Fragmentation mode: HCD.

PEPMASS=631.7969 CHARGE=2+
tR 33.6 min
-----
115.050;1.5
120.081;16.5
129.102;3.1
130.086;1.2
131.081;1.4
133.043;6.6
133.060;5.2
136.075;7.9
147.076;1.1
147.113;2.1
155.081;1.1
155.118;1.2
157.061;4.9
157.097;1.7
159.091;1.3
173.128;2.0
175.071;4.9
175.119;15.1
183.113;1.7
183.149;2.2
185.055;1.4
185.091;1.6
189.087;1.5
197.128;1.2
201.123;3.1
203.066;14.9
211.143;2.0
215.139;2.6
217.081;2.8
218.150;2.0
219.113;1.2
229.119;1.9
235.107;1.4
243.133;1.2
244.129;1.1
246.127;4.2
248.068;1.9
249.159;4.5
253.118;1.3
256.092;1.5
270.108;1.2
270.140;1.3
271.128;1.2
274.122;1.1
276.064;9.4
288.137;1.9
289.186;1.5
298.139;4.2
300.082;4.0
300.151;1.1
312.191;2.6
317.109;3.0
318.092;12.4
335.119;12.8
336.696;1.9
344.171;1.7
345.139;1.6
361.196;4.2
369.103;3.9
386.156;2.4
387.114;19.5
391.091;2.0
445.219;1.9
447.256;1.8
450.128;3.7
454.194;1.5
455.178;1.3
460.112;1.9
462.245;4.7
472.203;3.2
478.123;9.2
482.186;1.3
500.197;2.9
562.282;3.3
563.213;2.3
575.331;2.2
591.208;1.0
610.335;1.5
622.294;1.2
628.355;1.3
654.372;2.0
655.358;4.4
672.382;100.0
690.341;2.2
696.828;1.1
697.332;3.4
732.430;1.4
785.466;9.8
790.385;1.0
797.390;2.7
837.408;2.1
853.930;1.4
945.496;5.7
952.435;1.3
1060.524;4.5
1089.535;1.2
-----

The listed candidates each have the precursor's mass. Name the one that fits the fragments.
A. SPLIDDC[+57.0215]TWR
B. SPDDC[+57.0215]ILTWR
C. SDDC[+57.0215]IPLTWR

C fits best.

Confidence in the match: 99%
Explained peaks:
175.12  y1
361.20  y2
462.25  y3
575.33  y4
672.38  y5
336.70  y5^2
785.47  y6
945.50  y7
1060.52  y8
203.07  b2
318.09  b3
478.12  b4
591.21  b5
344.17  y2-NH3
445.22  y3-NH3
654.37  y5-H2O
655.36  y5-NH3
185.06  b2-H2O
300.08  b3-H2O
460.11  b4-H2O
175.07  a2
450.13  a4
563.21  a5
183.15  int IP-CO
197.13  int LT-H2O
211.14  int IP
215.14  int LT
246.13  int C[+57.0215]I-CO
248.07  int DC[+57.0215]-CO
274.12  int C[+57.0215]I
276.06  int DC[+57.0215]
312.19  int PLT
391.09  int DDC[+57.0215]
133.04  imm C(cam)
159.09  imm W